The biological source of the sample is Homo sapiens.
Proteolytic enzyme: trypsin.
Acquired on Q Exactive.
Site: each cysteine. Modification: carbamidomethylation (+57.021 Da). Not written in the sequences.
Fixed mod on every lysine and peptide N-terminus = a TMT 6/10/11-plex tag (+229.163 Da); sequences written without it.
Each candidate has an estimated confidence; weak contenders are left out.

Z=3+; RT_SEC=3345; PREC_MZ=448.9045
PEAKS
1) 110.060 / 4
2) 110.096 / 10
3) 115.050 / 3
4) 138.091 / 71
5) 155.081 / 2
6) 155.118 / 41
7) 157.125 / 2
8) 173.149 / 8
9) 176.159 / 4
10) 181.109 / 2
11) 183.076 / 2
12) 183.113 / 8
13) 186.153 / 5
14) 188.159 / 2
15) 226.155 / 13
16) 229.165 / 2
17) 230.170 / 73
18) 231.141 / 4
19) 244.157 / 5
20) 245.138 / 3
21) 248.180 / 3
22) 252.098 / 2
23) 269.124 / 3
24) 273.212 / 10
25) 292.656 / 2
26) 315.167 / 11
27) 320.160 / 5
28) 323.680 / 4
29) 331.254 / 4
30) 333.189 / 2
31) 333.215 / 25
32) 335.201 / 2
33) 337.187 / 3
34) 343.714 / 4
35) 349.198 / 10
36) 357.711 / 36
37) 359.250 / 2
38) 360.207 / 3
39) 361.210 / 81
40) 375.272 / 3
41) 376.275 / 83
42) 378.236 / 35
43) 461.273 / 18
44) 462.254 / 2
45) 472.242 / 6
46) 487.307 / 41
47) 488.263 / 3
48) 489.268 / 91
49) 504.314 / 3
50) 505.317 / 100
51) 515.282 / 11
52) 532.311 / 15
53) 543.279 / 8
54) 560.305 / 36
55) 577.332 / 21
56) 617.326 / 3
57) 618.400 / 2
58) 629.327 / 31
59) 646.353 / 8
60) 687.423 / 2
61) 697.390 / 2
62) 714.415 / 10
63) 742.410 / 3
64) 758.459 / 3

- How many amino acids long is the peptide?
  The peptide is 7 residues long.

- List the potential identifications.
  * MQAS[Phospho]IEK, probability 0.99

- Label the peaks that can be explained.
  cleaved tag 230.170
y2-H2O++ 244.157
a1 333.215
y1-NH3 359.250
b1 361.210
y1 376.275
a2 461.273
b2-NH3 472.242
y2-H2O 487.307
b2 489.268
y2 505.317
a3 532.311
b3-NH3 543.279
b3 560.305
y3 618.400
b4-H3PO4 629.327
y4-H3PO4 687.423
b5-H3PO4 742.410
y5-H3PO4 758.459

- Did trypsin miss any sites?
  No.

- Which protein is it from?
  Nucleophosmin (NPM1, P06748), residues 251 to 257.

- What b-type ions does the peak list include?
  b1, b2 and b3.

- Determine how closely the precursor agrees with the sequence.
  m/z (calc) = 448.9048; error = -0.7 ppm.